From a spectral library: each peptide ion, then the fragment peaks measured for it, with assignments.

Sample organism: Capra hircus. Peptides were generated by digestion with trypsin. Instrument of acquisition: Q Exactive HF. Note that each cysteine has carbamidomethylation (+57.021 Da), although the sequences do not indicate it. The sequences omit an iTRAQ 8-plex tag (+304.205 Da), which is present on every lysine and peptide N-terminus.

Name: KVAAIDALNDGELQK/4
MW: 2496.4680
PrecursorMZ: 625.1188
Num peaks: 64
101.0709 9 imm Q
102.0548 20 imm E
110.0714 13
129.1022 4
131.1181 5
139.0866 8
141.0913 8
141.1032 4
143.1065 6
145.1004 15
147.1093 14
149.1158 6
153.1082 6
157.1338 4
159.0761 4 internal DA-CO
159.1041 5
163.1115 9
170.0447 5
185.0562 6
187.0713 11 internal DA
201.1819 27
203.1836 19
205.1904 13
219.1921 27
221.1936 17
223.2014 10
227.4340 4
229.1173 6 internal ID
231.0610 10
242.1507 5 internal LQ
281.1851 13
288.0822 7
300.1544 7 internal AID
305.2080 16 whole tag
323.2203 5
344.1573 5
369.2560 24 b1^2+
404.7922 5
418.2958 6
418.7905 17 b2^2+
451.3140 52 y1
454.3092 33 b3^2+
475.8304 6
489.8271 54 b4^2+
532.3737 8
546.3717 14 b5^2+
546.8654 6
561.3615 8 y2-H2O
562.3463 31 y2-NH3
579.3732 15 y2
603.3888 7
603.8829 100 b6^2+
639.4017 56 b7^2+
692.4575 11 y3
695.9437 7 b8^2+
737.5027 8 b1
748.3739 8
753.9614 5
836.5710 4 b2
895.4528 4
902.5607 5
907.6171 4 b3
966.4680 6
1206.7599 5 b6
Posterior probability: 0.99

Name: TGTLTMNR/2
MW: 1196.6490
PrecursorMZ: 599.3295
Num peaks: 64
104.0530 16 imm M
110.0717 7
112.0868 8 imm R-NH3
143.1038 5
145.1011 7
147.1085 9
157.0968 4
158.0930 9 y1-NH3
159.1042 4
163.1119 8
175.1191 42 y1
201.0690 4
201.1808 25
203.1832 13
205.1008 5
219.1924 11
221.1945 4
233.0953 4
241.1015 4
255.1097 6
260.1246 5
272.1356 18 y2-NH3
289.1627 7 y2
346.1458 4
362.2299 6
373.2089 4 internal GTLT
386.1497 6
388.2463 10
403.1765 6 y3-NH3
406.2582 7 b1
420.2008 9 y3
456.2462 5
463.2796 7 b2
490.2668 5
504.2254 5 y4-NH3
521.2496 17 y4
542.2625 4
546.3168 11 b3-H2O
564.3254 16 b3
577.3187 4
590.3257 12 p-H2O^2+
604.3583 4
634.3293 11 y5
677.4104 10 b4
734.4347 5
735.3865 9 y6
748.3810 5
760.4493 10 b5-H2O
778.4622 9 b5
792.4037 31 y7
849.4258 20
875.4336 9
893.4527 100
935.4442 4
979.4767 10
993.5184 4
1011.5276 6
1033.5459 4
1037.5511 9
1039.5503 5
1049.5402 5
1051.5447 15
1055.5558 29
1057.5653 15
Posterior probability: 0.99

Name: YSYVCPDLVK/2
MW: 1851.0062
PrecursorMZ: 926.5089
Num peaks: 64
110.0716 7
129.1021 7
133.0430 17 imm C(cam)
136.0758 24 imm Y
138.0550 9
139.0863 17
141.0931 28
141.1030 19
143.1040 19
145.1006 40
147.1084 50
149.1166 17
157.0971 9
159.1037 12
163.1116 20
165.1180 12
201.1824 100
202.1827 6
203.1836 56
205.1909 29
213.0877 25 internal PD
213.1134 6
219.1919 41
221.1936 32
223.2009 22
227.4278 9
251.1021 9 internal SY
260.1067 8 internal VC
304.2258 19
305.2090 29 whole tag
326.1708 32 internal PDL
373.1178 33 internal CPD
397.2465 7
425.2399 10 internal PDLV
440.2776 41 a1
451.3137 91 y1
467.2637 6
468.2710 99 b1
470.1839 7
472.1895 11
486.2046 22
500.1883 9
527.3094 15 a2
537.2927 38 b2-H2O
550.3835 23 y2
555.3038 54 b2
571.3535 7
585.2713 11
663.4651 25 y3
672.3601 11
690.3699 45 a3
700.3549 34 b3-H2O
718.3664 81 b3
789.4445 17 a4
817.4368 70 b4
875.5477 34 y5
886.4607 13
949.4768 17 a5
977.4664 36 b5
1035.5824 16 y6
1189.5437 36 b7
1302.6268 11 b8
1384.7310 6 y9
1547.8079 14
Posterior probability: 0.99